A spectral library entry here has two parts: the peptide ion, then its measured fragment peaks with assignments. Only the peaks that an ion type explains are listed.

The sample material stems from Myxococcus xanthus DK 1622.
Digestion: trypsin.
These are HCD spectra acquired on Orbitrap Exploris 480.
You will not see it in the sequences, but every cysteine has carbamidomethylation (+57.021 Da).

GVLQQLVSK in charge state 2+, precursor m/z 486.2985
m/z:270.183, rel:10, annotation:b3
m/z:333.215, rel:24, annotation:y3
m/z:342.706, rel:12, annotation:y6-18^2
m/z:343.202, rel:9, annotation:y6-17^2
m/z:351.712, rel:8, annotation:y6^2
m/z:370.208, rel:22, annotation:LQQ internal
m/z:399.741, rel:12, annotation:y7-17^2
m/z:408.255, rel:32, annotation:y7^2
m/z:446.301, rel:23, annotation:y4
m/z:469.282, rel:12, annotation:VLQQ internal
m/z:483.291, rel:11, annotation:LQQL internal
m/z:556.343, rel:10, annotation:y5-18
m/z:557.333, rel:22, annotation:y5-17
m/z:574.357, rel:62, annotation:y5
m/z:684.403, rel:17, annotation:y6-18
m/z:685.392, rel:48, annotation:y6-17
m/z:702.416, rel:85, annotation:y6
m/z:798.479, rel:7, annotation:y7-17
m/z:815.501, rel:100, annotation:y7
Est. probability: 0.98

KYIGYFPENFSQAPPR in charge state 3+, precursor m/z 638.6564
m/z:272.171, rel:14, annotation:y2
m/z:341.144, rel:29, annotation:PEN internal
m/z:352.198, rel:12, annotation:y3-17
m/z:369.224, rel:90, annotation:y3
m/z:440.262, rel:87, annotation:y4
m/z:481.243, rel:13, annotation:IGYF internal
m/z:568.322, rel:60, annotation:y5
m/z:625.334, rel:42, annotation:b5
m/z:630.311, rel:22, annotation:b10^2
m/z:630.817, rel:24, annotation:b10^2 13C
m/z:655.352, rel:100, annotation:y6
m/z:744.411, rel:15, annotation:a6
m/z:772.403, rel:64, annotation:b6
m/z:802.418, rel:26, annotation:y7
m/z:916.461, rel:32, annotation:y8
m/z:998.497, rel:22, annotation:b8
m/z:1112.545, rel:34, annotation:b9
m/z:1142.552, rel:14, annotation:y10
Est. probability: 0.99

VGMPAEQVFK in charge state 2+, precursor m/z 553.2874
m/z:258.108, rel:1, annotation:EQ internal
m/z:288.138, rel:3, annotation:b3
m/z:294.181, rel:6, annotation:y2
m/z:298.139, rel:5, annotation:PAE internal
m/z:329.146, rel:1, annotation:AEQ internal
m/z:357.179, rel:2, annotation:EQV internal
m/z:393.252, rel:2, annotation:y3
m/z:409.724, rel:78, annotation:y7^2
m/z:426.195, rel:9, annotation:PAEQ internal
m/z:475.244, rel:10, annotation:y8^2
m/z:521.311, rel:4, annotation:y4
m/z:632.336, rel:1, annotation:y5-18
m/z:650.350, rel:9, annotation:y5
m/z:721.388, rel:16, annotation:y6
m/z:800.427, rel:2, annotation:y7-18
m/z:801.416, rel:1, annotation:y7-17
m/z:818.440, rel:100, annotation:y7
m/z:949.476, rel:5, annotation:y8
m/z:1006.501, rel:20, annotation:y9
Est. probability: 0.99